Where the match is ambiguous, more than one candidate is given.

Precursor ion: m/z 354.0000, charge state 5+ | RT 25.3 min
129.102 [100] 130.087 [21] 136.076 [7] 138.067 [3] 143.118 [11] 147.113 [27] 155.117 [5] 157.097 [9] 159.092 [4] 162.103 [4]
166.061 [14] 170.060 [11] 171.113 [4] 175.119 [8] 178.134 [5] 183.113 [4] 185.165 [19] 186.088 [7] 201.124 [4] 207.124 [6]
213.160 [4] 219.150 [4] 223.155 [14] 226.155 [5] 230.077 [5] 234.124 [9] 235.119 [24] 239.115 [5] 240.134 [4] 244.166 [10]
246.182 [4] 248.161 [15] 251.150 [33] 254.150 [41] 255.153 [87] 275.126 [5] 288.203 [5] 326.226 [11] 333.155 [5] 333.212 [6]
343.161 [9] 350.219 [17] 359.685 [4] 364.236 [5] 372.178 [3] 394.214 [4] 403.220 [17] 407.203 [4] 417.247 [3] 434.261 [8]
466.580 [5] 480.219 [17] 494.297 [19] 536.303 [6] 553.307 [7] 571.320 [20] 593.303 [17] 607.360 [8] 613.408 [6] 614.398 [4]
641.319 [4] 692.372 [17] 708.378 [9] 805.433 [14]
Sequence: GVVLHINDIPHHTSVK
Assignment confidence: 99%
Mods: none | Chemical formula: C79H128N24O22 | Calculated monoisotopic mass: 1764.9635 Da | Error: +0.1 ppm | Intensity explained: 38%
Peak labels:
129.102 → a2
130.087 → y1-NH3
147.113 → y1
157.097 → b2
246.182 → y2
333.212 → y3
343.161 → int(IND)
350.219 → int(VLH)
364.236 → int(LHI)
372.178 → int(PHH)
394.214 → y7-H2O²⁺
403.220 → y7²⁺
434.261 → y4
466.580 → y12³⁺
480.219 → int(HIND)
553.307 → y5-H2O
571.320 → y5
708.378 → y6
805.433 → y7

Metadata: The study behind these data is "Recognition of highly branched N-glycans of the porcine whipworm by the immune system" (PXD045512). Biological source: Trichuris suis. The protein sample was treated with trypsin for digestion. These spectra were measured on Q Exactive.